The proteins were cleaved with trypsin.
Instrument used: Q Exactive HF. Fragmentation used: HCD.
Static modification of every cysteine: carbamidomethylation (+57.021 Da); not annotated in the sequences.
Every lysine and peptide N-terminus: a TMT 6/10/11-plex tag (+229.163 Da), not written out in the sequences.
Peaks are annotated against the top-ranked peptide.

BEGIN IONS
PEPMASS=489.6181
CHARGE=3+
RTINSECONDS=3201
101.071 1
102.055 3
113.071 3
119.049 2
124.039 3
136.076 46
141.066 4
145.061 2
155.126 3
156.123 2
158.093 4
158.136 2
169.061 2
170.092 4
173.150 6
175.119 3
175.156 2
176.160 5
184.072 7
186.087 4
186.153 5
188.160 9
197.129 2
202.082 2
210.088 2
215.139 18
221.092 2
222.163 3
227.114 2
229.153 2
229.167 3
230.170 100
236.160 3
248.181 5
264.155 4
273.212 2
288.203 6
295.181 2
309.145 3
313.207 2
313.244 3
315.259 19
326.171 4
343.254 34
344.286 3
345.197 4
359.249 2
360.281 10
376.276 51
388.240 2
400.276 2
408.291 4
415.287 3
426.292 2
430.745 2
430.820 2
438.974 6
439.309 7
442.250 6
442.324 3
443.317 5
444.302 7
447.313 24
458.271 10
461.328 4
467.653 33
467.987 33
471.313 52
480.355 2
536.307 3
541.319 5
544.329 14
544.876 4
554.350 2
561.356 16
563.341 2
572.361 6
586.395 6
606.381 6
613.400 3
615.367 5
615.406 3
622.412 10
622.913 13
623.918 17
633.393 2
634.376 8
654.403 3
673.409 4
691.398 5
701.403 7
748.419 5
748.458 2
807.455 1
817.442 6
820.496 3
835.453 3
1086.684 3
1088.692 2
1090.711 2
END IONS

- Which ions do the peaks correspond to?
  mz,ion
101.071,immonium Q
136.076,immonium Y
184.072,internal-GGS-H2O
202.082,internal-GGS
230.170,intact tag
315.259,a1
343.254,b1
359.249,y1-NH3
376.276,y1
443.317,a2
447.313,y2
471.313,b2
544.329,y3-NH3
561.356,y3
606.381,a3
615.367,y4-NH3
634.376,b3
691.398,b4
748.419,b5
807.455,a6
817.442,b6-H2O
835.453,b6

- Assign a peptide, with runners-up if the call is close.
  IQYGGSANAK
Confidence in the match: 99%
Alternative assignments: none in contention

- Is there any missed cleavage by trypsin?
  There are none.

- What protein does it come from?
  Triosephosphate isomerase (EMIHUDRAFT_438339, R1BGG4), residues 211 to 220 (not unique: other genes encoding it, 1).

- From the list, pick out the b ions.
  b1, b2, b3, b4, b5 and b6.